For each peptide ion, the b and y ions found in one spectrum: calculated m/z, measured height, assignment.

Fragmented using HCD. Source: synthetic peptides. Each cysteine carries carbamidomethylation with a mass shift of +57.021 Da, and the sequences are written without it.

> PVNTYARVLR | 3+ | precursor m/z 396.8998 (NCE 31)
175.119 | 180 (y1); 197.128 | 70 (b2)
288.203 | 20 (y2); 307.708 | 10 (y5++)
311.171 | 10 (b3); 387.271 | 40 (y3)
389.240 | 40 (y6++); 439.764 | 100 (y7++)
496.785 | 999 (y8++); 546.320 | 959 (y9++)

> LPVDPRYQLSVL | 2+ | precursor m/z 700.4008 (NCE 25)
132.102 | 60 (y1); 211.144 | 220 (b2)
231.170 | 210 (y2); 310.213 | 130 (b3)
318.202 | 60 (y3); 425.239 | 470 (b4)
431.286 | 30 (y4); 485.261 | 170 (b8++)
541.803 | 210 (b9++); 585.319 | 729 (b10++)
595.332 | 20 (y10++); 634.854 | 769 (b11++)
643.859 | 999 (y11++); 678.393 | 20 (b6)
841.457 | 20 (b7); 969.515 | 110 (b8)
975.562 | 589 (y8); 1082.599 | 130 (b9)
1090.589 | 170 (y9); 1169.631 | 190 (b10)
1189.658 | 150 (y10); 1268.700 | 50 (b11)
1286.710 | 60 (y11)

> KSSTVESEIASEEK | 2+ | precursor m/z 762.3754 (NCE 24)
147.113 | 314 (y1); 216.134 | 213 (b2)
276.155 | 595 (y2); 303.166 | 67 (b3)
404.214 | 79 (b4); 405.198 | 101 (y3)
481.245 | 22 (b9++); 492.230 | 326 (y4)
503.282 | 303 (b5); 560.280 | 22 (b11++)
563.267 | 314 (y5); 632.325 | 269 (b6)
676.351 | 180 (y6); 689.323 | 67 (b13++)
698.328 | 45 (y13++); 719.357 | 79 (b7)
805.394 | 112 (y7); 848.400 | 168 (b8)
892.426 | 471 (y8); 961.484 | 202 (b9)
1021.468 | 752 (y9); 1032.521 | 224 (b10)
1119.553 | 79 (b11); 1120.537 | 370 (y10)
1221.584 | 157 (y11); 1248.595 | 415 (b12)
1308.617 | 483 (y12); 1377.638 | 326 (b13)
1395.649 | 999 (y13)

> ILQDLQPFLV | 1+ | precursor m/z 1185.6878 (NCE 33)
227.175 | 227 (b2); 231.170 | 102 (y2)
355.234 | 272 (b3); 378.239 | 34 (y3)
470.261 | 999 (b4); 475.292 | 318 (y4)
583.345 | 261 (b5); 603.350 | 45 (y5)
711.404 | 114 (b6); 808.456 | 11 (b7)
955.525 | 23 (b8)

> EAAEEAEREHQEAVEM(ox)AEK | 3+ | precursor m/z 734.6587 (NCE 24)
201.087 | 333 (b2); 640.779 | 999 (b11++)
705.300 | 666 (b12++); 736.844 | 333 (y12++)
740.819 | 333 (b13++); 793.376 | 333 (y7)
836.883 | 666 (y14++); 901.405 | 999 (y15++)
922.419 | 666 (y8); 965.926 | 999 (y16++)
1001.445 | 999 (y17++); 1028.432 | 333 (b18++)

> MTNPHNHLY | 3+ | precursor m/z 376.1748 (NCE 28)
182.081 | 310 (y1); 233.095 | 70 (b2)
295.165 | 210 (y2); 342.167 | 220 (y5++)
347.138 | 10 (b3); 390.693 | 999 (y6++)
416.680 | 100 (b7++); 432.224 | 70 (y3)
447.714 | 190 (y7++); 498.238 | 390 (y8++)
546.267 | 180 (y4); 683.326 | 240 (y5)
695.293 | 40 (b6); 780.379 | 769 (y6)
832.352 | 70 (b7)

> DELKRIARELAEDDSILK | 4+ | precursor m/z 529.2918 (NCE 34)
147.113 | 881 (y1); 245.077 | 176 (b2)
260.197 | 411 (y2); 373.281 | 59 (y3)
408.907 | 59 (b10+++); 432.586 | 59 (b11+++)
460.313 | 176 (y4); 475.600 | 88 (b12+++)
513.942 | 206 (b13+++); 552.285 | 264 (b14+++)
575.340 | 59 (y5); 581.295 | 147 (b15+++)
586.335 | 235 (y15+++); 612.857 | 59 (b10++)
624.030 | 999 (y16+++); 642.357 | 59 (b5)
648.375 | 176 (b11++); 667.044 | 382 (y17+++)
690.367 | 147 (y6); 712.896 | 118 (b12++)
736.901 | 59 (y13++); 770.410 | 118 (b13++)
819.409 | 88 (y7); 827.923 | 235 (b14++)
871.439 | 353 (b15++); 927.981 | 176 (b16++)

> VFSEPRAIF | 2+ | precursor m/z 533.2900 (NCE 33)
166.086 | 70 (y1); 247.144 | 150 (b2)
334.176 | 20 (b3); 603.361 | 559 (y5)
716.373 | 10 (b6); 732.404 | 90 (y6)
787.410 | 20 (b7); 819.436 | 999 (y7)
900.494 | 30 (b8); 966.504 | 220 (y8)

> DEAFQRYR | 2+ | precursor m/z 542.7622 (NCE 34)
175.119 | 170 (y1); 245.077 | 260 (b2)
311.675 | 20 (y4++); 316.114 | 130 (b3)
338.182 | 60 (y2); 385.209 | 30 (y5++)
420.727 | 370 (y6++); 463.182 | 10 (b4)
485.249 | 999 (y7++); 622.342 | 10 (y4)
747.342 | 30 (b6); 910.405 | 20 (b7)

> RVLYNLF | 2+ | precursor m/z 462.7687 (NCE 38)
166.086 | 470 (y1); 256.177 | 70 (b2)
369.261 | 430 (b3); 532.324 | 380 (b4)
646.367 | 999 (b5); 759.451 | 40 (b6)

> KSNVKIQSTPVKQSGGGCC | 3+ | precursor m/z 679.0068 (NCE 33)
179.048 | 999 (y1); 216.134 | 20 (b2)
330.177 | 20 (b3); 339.079 | 260 (y2)
396.101 | 50 (y3); 399.745 | 10 (b7++)
429.246 | 150 (b4); 443.261 | 20 (b8++)
453.122 | 30 (y4); 493.785 | 50 (b9++)
510.144 | 40 (y5); 525.229 | 160 (y10++)
557.341 | 80 (b5); 575.753 | 10 (y11++)
591.846 | 30 (b11++); 597.176 | 50 (y6)
655.893 | 30 (b12++); 670.425 | 70 (b6)
719.922 | 40 (b13++); 725.234 | 40 (y7)
763.438 | 30 (b14++); 791.949 | 20 (b15++)
798.483 | 50 (b7); 803.887 | 10 (y15++)
820.460 | 30 (b16++); 848.971 | 80 (b17++)
853.329 | 120 (y8); 885.515 | 30 (b8)
910.443 | 20 (y17++); 928.986 | 90 (b18++)
952.398 | 30 (y9); 953.959 | 50 (y18++)
986.563 | 80 (b9); 1049.450 | 250 (y10)
1150.498 | 20 (y11); 1182.684 | 40 (b11)
1237.530 | 20 (y12)

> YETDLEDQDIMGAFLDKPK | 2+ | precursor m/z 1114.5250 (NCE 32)
147.113 | 80 (y1); 244.166 | 939 (y2)
293.113 | 999 (b2); 372.261 | 789 (y3)
394.161 | 210 (b3); 487.287 | 380 (y4)
509.188 | 589 (b4); 600.372 | 320 (y5)
622.272 | 320 (b5); 747.440 | 490 (y6)
751.314 | 260 (b6); 803.893 | 50 (y14++)
818.477 | 210 (y7); 860.435 | 250 (y15++)
866.341 | 250 (b7); 875.499 | 869 (y8)
917.948 | 50 (y16++); 968.472 | 410 (y17++)
994.400 | 60 (b8); 1006.539 | 999 (y9)
1109.427 | 190 (b9); 1119.623 | 549 (y10)
1222.511 | 100 (b10); 1234.650 | 569 (y11)
1362.709 | 260 (y12); 1477.736 | 500 (y13)
1606.778 | 210 (y14)